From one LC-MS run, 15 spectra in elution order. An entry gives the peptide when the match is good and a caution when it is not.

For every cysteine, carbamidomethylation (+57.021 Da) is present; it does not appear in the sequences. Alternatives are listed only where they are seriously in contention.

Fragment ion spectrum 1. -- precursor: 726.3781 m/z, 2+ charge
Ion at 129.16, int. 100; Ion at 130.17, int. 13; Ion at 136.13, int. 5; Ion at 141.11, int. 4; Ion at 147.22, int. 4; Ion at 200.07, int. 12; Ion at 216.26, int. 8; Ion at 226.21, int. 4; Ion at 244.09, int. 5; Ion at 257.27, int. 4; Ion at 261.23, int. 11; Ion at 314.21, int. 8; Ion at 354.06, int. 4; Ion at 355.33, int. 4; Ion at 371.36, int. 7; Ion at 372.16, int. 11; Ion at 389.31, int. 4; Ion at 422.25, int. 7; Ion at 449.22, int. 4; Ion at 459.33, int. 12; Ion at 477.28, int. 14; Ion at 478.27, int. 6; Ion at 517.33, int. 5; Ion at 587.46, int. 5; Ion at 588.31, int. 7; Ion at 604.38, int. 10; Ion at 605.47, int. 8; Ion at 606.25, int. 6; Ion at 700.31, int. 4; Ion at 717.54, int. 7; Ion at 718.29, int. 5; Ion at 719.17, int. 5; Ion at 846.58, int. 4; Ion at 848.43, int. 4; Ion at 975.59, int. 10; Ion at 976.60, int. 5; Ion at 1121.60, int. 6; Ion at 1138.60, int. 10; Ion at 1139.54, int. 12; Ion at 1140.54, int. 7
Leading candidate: GGAKYEE(me)VSKQNK
Confidence: 65%
Matched peaks: 129.16 = y1-H2O+, 136.13 = imm(Y), 147.22 = y1+, 244.09 = y2-NH3+, 261.23 = y2+, 314.21 = b4+, 371.36 = y3-H2O+, 372.16 = y3-NH3+, 389.31 = y3+, 449.22 = a5+, 459.33 = b5-H2O+, 477.28 = b5+, 517.33 = y4+, 588.31 = b6-H2O+, 604.38 = y5+, 717.54 = precursor-H2O++, 846.58 = y7+, 848.43 = b8+, 975.59 = y8+, 976.60 = y8+ M+1, 1121.60 = y9-NH3+, 1138.60 = y9+

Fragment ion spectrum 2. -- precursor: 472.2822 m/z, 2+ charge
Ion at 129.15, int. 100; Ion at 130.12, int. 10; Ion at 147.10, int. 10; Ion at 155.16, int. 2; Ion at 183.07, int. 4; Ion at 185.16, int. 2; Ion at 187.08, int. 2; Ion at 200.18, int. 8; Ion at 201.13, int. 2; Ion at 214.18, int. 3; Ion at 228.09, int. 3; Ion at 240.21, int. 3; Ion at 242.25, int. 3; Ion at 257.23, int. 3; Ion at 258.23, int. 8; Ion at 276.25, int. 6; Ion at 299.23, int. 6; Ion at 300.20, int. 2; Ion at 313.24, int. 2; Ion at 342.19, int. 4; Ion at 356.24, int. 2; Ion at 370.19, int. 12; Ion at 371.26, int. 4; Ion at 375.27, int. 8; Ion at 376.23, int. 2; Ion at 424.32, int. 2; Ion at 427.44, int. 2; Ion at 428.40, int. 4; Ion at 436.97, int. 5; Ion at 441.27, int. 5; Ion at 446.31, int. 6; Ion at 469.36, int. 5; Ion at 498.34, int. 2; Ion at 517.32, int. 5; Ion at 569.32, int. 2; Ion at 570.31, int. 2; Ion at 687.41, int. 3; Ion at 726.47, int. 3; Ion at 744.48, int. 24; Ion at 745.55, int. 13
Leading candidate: QAKLAAE(me)AK
Confidence: 65%
Competing matches: QAK(me)LAAEAK (confidence 15%); AQNIIKEK (confidence 10%)
Matched peaks (top candidate): 129.15 = y1-H2O+, 147.10 = y1+, 183.07 = b2-NH3+, 200.18 = b2+, 424.32 = b4-NH3+, 441.27 = b4+, 744.48 = y7+, 745.55 = y7+ M+1

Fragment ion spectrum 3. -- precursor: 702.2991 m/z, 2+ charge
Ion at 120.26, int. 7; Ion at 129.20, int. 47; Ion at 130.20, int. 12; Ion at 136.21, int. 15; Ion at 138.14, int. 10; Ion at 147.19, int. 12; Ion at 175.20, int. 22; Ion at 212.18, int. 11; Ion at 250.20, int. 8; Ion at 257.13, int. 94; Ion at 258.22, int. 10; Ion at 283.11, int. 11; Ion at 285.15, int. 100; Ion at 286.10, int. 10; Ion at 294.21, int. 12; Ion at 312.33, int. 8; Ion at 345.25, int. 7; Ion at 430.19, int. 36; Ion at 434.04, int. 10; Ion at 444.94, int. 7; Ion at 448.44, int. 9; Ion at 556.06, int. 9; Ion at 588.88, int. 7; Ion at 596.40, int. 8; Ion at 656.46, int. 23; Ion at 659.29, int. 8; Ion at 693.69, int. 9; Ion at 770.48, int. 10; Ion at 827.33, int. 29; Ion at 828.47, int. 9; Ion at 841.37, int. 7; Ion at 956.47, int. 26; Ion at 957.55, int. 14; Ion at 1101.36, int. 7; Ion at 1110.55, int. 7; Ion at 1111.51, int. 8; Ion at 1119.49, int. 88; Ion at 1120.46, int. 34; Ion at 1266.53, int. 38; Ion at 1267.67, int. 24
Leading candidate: unknown

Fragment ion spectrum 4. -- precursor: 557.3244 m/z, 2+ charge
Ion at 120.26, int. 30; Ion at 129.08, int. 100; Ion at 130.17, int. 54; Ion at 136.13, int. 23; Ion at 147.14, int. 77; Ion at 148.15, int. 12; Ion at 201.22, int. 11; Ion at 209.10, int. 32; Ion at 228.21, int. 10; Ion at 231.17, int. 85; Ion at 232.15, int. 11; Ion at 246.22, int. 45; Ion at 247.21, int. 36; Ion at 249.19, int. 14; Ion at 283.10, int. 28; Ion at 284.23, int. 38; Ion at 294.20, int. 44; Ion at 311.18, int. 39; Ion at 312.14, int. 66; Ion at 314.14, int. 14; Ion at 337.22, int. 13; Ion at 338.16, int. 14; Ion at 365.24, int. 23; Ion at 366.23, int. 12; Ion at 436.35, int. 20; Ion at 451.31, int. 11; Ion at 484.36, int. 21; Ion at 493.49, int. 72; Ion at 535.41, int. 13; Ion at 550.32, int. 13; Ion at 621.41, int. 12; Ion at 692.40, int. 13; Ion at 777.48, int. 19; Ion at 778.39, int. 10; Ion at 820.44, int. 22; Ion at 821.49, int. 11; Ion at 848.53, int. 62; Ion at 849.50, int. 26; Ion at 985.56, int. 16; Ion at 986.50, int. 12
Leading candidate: not identified

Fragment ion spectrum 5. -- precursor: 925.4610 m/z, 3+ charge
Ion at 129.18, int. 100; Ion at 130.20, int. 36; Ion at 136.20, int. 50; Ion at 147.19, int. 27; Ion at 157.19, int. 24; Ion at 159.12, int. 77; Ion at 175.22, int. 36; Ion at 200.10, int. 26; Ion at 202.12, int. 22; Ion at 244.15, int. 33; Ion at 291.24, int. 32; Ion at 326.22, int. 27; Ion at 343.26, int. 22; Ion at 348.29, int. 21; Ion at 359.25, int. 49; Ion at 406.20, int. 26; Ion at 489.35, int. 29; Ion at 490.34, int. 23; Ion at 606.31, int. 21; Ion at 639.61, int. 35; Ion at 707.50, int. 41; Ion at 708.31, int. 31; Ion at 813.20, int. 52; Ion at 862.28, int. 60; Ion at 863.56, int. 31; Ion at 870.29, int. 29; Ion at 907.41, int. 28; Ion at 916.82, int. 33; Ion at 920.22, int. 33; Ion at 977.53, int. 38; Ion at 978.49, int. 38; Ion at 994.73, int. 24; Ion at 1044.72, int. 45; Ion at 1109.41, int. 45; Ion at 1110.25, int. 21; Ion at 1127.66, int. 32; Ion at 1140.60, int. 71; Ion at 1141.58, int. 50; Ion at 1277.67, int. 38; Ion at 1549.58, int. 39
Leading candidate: WGDAKETYAKPLHHYN(deam)GSVIYPAR
Confidence: 90%
Chemical formula: C128H184N34O36 | Monoisotopic mass: 2773.3612 Da | Error: -0.0 ppm | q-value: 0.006 | Order not shown by the fragments: A4-K5, T7-K10, P11-H13, N16-Y21, P22-A23
Matched peaks: 136.20 = imm(Y), 157.19 = y1-H2O+, 159.12 = imm(W), 175.22 = y1+, 244.15 = b2+, 326.22 = y3-NH3+, 343.26 = y3+, 359.25 = b3+, 489.35 = y9++ or y4-NH3+, 639.61 = y11++, 813.20 = y14++, 863.56 = y23+++, 977.53 = y9+, 1044.72 = y18++, 1109.41 = y19++, 1140.60 = y10+, 1141.58 = y10+ M+1, 1277.67 = y11+

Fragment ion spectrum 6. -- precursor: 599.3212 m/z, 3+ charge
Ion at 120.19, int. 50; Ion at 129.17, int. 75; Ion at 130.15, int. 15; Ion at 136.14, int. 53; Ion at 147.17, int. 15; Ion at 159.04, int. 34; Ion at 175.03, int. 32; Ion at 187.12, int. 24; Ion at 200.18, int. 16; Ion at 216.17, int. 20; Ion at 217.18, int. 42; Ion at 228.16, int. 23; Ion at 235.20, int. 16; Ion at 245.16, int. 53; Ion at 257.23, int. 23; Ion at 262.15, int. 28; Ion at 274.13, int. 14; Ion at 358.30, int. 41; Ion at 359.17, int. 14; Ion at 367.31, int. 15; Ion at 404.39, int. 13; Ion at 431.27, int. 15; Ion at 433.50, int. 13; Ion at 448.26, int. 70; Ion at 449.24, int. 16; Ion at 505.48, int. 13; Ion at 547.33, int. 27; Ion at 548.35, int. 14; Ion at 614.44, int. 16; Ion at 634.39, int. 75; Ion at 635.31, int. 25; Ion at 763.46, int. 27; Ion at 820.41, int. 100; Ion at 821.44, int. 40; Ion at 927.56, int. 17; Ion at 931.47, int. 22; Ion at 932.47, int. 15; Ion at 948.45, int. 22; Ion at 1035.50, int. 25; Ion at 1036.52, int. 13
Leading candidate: KK(me)PFVFSQGESVWSR
Confidence: 80%
Matched peaks: 120.19 = imm(F), 136.14 = b2++, 159.04 = imm(W), 175.03 = y1+, 245.16 = y2-NH3+, 262.15 = y2+, 274.13 = y4++, 431.27 = y3-NH3+, 448.26 = y3+, 449.24 = y3+ M+1, 547.33 = y4+, 614.44 = b5+, 634.39 = y5+, 635.31 = y5+ M+1, 763.46 = y6+ or y13++, 820.41 = y7+, 821.44 = y7+ M+1, 931.47 = y8-NH3+, 932.47 = y8-NH3+ M+1, 948.45 = y8+, 1035.50 = y9+, 1036.52 = y9+ M+1

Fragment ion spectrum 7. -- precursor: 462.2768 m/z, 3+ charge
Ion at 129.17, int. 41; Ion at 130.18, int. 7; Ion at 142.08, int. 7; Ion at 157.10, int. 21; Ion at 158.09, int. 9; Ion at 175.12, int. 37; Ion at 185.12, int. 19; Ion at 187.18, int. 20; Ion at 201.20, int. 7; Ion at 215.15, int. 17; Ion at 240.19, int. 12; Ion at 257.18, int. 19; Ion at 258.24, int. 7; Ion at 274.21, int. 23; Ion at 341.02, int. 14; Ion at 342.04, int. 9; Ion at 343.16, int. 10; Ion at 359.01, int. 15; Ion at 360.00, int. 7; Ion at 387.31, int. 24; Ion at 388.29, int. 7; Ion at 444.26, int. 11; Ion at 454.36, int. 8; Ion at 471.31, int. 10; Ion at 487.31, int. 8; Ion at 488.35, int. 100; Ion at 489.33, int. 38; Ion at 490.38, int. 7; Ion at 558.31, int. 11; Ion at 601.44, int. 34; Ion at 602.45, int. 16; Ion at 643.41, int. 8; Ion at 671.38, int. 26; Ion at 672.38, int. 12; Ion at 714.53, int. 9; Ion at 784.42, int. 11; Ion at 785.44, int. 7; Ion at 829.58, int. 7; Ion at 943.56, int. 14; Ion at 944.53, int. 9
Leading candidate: no reliable match

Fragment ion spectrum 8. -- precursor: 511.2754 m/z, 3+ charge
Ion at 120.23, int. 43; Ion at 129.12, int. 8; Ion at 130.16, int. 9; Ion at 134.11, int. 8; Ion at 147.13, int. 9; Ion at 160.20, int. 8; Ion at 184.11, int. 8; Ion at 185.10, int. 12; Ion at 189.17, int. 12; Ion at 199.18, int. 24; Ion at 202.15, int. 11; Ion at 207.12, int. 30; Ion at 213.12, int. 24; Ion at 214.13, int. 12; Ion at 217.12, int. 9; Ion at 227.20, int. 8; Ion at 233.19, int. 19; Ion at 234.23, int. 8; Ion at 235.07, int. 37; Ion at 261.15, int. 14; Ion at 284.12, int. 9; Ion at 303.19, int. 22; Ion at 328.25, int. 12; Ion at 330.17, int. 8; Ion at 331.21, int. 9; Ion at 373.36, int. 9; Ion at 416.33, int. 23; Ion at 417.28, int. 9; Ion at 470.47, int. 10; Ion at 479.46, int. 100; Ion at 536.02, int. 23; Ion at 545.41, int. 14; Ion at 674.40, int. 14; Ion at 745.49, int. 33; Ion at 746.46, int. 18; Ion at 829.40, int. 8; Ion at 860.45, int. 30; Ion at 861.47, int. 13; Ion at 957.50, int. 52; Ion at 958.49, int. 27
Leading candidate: unknown

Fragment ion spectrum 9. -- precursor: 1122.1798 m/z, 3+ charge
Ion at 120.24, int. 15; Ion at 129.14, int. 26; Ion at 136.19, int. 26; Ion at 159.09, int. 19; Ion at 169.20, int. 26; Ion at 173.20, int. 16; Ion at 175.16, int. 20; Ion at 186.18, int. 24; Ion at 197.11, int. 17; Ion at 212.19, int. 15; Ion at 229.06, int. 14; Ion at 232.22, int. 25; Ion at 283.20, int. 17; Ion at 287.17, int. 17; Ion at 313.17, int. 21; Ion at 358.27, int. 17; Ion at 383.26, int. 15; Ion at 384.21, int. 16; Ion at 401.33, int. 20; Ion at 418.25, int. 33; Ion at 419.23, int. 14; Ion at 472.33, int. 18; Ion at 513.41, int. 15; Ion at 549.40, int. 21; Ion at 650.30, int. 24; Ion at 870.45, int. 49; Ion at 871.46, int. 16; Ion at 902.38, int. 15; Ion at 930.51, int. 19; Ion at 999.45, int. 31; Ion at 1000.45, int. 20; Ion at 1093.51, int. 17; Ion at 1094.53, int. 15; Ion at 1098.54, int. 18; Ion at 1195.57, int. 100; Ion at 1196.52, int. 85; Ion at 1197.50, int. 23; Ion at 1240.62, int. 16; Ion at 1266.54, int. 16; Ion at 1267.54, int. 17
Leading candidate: GSASNN(deam)REIYFTATGQATNNAPVEGYTMWGR
Confidence: 45%
Competing matches: GSASN(deam)NREIYFTATGQATNNAPVEGYTMWGR (confidence 35%)
Matched peaks (top candidate): 120.24 = imm(F), 136.19 = imm(Y), 159.09 = imm(W), 175.16 = y1+, 232.22 = y2+, 418.25 = y3+, 549.40 = y4+, 650.30 = y5+, 870.45 = y7+, 871.46 = y7+ M+1, 930.51 = b9+, 999.45 = y8+, 1000.45 = y8+ M+1, 1093.51 = b10+, 1094.53 = b10+ M+1, 1098.54 = y9+, 1195.57 = y10+, 1196.52 = y10+ M+1, 1240.62 = b11+, 1266.54 = y11+, 1267.54 = b25-H2O++

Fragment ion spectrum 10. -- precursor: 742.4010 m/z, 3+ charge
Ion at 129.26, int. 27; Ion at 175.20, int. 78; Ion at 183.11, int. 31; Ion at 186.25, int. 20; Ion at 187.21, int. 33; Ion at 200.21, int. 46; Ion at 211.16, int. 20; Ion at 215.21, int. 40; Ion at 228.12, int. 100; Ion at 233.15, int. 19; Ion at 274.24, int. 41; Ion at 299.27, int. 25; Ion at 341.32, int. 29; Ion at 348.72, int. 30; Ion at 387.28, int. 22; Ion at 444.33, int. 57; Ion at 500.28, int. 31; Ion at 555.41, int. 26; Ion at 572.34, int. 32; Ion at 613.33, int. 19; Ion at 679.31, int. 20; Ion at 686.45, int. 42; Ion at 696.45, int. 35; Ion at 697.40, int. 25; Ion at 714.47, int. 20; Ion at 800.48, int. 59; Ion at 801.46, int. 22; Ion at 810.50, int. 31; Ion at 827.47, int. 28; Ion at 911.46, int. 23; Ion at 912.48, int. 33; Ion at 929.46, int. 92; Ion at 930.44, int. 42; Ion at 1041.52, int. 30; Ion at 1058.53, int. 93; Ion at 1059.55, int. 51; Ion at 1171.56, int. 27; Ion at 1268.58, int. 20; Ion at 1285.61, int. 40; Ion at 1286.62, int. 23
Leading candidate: no peptide assigned

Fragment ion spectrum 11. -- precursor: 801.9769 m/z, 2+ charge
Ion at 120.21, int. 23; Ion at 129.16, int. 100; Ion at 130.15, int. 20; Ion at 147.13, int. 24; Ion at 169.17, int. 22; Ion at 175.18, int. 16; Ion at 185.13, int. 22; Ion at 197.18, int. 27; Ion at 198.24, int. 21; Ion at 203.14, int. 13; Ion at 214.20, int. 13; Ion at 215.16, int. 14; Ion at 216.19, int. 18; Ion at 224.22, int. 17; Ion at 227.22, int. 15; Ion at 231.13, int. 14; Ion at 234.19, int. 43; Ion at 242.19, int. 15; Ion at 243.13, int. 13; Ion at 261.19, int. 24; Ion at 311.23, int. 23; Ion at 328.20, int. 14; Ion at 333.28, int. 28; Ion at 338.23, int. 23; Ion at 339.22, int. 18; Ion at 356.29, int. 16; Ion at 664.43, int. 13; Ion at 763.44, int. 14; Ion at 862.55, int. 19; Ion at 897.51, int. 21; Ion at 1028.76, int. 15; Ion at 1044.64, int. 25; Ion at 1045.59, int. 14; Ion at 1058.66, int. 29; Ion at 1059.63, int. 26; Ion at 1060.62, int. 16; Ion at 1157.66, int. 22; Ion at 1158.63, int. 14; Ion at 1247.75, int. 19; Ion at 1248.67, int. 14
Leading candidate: KLNPE(me)TTLFVIVSK
Confidence: 70%
Matched peaks: 120.21 = imm(F), 129.16 = y1-H2O+, 147.13 = y1+, 214.20 = a2+, 216.19 = y2-H2O+, 224.22 = b2-H2O+, 234.19 = y2+, 242.19 = b2+, 328.20 = a3+, 333.28 = y3+, 338.23 = b3-H2O+, 356.29 = b3+, 1058.66 = b9+, 1157.66 = b10+, 1158.63 = b10+ M+1, 1247.75 = y11+, 1248.67 = y11+ M+1

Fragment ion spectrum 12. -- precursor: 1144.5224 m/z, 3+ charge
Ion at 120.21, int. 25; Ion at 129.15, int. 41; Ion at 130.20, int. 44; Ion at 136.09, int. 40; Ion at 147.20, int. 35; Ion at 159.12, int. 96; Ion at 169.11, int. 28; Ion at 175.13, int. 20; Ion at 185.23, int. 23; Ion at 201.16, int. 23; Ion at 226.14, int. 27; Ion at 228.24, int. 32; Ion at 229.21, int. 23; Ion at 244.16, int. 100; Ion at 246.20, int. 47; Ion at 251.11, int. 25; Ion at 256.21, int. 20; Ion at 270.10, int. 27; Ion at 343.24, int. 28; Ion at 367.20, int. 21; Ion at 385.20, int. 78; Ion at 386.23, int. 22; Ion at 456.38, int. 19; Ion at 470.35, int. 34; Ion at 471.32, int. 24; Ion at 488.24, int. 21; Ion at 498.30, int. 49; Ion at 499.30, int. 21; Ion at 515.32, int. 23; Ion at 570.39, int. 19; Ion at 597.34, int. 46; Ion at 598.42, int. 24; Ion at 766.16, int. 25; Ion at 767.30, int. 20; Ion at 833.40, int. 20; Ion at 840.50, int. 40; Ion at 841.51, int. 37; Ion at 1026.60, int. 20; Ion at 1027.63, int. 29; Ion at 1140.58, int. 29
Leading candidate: not identified

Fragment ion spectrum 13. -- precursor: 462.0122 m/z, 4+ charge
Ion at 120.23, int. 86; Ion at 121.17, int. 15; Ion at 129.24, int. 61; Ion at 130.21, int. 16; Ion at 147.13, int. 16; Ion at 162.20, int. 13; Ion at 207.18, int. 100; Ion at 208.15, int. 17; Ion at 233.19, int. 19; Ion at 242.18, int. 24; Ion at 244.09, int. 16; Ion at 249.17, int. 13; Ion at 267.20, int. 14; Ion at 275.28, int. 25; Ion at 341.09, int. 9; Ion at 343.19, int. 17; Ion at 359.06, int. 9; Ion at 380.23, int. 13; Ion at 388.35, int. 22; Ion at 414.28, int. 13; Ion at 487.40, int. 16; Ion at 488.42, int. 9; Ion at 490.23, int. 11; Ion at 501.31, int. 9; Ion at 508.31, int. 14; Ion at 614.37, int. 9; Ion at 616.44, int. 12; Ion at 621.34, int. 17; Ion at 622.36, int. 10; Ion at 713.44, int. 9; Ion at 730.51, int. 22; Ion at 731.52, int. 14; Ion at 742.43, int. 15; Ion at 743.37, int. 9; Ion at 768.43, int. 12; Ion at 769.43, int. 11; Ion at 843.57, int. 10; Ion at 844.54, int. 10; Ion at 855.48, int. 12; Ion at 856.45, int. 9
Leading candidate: no reliable match

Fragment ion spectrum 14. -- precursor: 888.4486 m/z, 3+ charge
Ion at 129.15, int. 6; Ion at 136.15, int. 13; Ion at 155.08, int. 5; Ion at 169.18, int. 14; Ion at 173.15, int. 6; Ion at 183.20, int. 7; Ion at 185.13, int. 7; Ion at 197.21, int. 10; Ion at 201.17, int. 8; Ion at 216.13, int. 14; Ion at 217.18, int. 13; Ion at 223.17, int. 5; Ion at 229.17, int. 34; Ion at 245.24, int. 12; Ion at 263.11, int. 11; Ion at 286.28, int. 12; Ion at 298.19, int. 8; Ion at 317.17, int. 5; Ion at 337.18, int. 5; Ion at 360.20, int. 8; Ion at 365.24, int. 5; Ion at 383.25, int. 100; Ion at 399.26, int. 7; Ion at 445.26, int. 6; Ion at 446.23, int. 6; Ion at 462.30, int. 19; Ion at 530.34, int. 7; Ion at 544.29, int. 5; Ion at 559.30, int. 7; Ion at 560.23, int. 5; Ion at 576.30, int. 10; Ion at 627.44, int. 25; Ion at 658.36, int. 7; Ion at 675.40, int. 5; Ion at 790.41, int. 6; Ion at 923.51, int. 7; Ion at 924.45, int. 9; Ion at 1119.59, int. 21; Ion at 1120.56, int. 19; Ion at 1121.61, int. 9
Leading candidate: TNTESNENNNITPIPVTFVSPFAR picked at isotope +1
Confidence: 30%
Competing matches: AIIFMISDFM(ox)SDSYEHTLKIASK (confidence 10%); TNTESNENNN(deam)ITPIPVTFVSPFAR (confidence 10%); TNTESNEN(deam)NNITPIPVTFVSPFAR (confidence 5%)
Matched peaks (top candidate): 197.21 = y3++, 216.13 = b2+, 229.17 = y2-NH3+, 317.17 = b3+, 559.30 = y5-H2O+, 924.45 = y8+

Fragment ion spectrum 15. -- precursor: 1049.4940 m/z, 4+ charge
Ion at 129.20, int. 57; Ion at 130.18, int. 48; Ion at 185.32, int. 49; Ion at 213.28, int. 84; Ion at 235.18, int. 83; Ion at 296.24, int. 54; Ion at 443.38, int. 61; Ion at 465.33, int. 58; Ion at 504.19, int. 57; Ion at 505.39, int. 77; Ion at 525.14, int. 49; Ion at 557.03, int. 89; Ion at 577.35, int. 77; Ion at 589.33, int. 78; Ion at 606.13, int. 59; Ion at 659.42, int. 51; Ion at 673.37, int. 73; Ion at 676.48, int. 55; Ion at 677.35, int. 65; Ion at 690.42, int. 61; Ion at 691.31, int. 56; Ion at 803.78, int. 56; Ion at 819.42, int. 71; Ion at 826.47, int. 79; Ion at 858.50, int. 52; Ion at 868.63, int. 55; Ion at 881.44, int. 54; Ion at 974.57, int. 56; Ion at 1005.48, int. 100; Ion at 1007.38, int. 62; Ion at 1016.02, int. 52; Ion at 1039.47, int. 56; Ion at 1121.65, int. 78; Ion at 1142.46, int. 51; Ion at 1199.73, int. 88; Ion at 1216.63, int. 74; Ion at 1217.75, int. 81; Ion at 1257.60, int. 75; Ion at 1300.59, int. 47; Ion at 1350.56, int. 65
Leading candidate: FGSWEFGAMQDISDIIGVPDTFTVN(deam)IHPHTWQSDAFK
Confidence: 50%
Matched peaks: 129.20 = y1-H2O+, 881.44 = y7+, 1121.65 = y19++, 1199.73 = y21++, 1216.63 = y10+

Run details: The sample analysed here came from Flavobacterium sp. 316. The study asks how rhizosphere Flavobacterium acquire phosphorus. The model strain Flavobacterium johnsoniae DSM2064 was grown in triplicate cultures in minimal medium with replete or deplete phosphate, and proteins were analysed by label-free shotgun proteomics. Enzyme used for proteolysis: trypsin. What were the spectra measured on? Orbitrap Fusion ETD. The fragment scans are low resolution (about ±0.5 m/z).